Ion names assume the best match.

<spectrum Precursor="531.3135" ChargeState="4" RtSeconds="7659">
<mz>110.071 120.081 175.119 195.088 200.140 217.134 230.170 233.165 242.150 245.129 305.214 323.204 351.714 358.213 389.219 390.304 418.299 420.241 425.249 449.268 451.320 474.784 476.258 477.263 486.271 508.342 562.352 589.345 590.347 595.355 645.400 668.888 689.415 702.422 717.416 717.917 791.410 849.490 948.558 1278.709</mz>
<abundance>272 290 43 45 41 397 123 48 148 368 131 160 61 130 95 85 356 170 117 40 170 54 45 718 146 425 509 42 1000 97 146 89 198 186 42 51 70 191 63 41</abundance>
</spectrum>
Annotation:
mz,ion
110.071,imm. H
120.081,imm. F
195.088,internal GH
217.134,internal PF-CO
242.150,internal LQ
245.129,internal PF
305.214,intact tag
323.204,y3++
351.714,y4++
358.213,internal PFL
389.219,internal FLQ
420.241,b1
425.249,y5++
449.268,a2
451.320,y1
474.784,y6++
477.263,b2
486.271,internal PFLQ
508.342,y2
562.352,a3
590.347,b3
595.355,y8++
645.400,y3
668.888,y9++
689.415,b4
702.422,y4
717.416,y10++
717.917,y10++ M+1
849.490,y5
948.558,y6
Proposed peptide: [TMTpro]-DGIVPFLQVFGHGK[TMTpro] (confidence 99%)
Mods: a TMTpro tag on the N-terminus and a TMTpro tag on K14
Formula: C88[13C]14H158N20[15N]4O24
Error: +0.8 ppm
Backbone bonds with an ion: 12 of 13
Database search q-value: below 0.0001
Precursor neutral mass: 2121.225 Da
Residues the ladder does not order: L7-Q8

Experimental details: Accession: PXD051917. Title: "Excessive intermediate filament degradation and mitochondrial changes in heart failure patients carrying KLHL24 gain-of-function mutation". The sample originates from Homo sapiens. Protein cleavage by trypsin. Fragmentation: HCD; instrument: Orbitrap Exploris 480.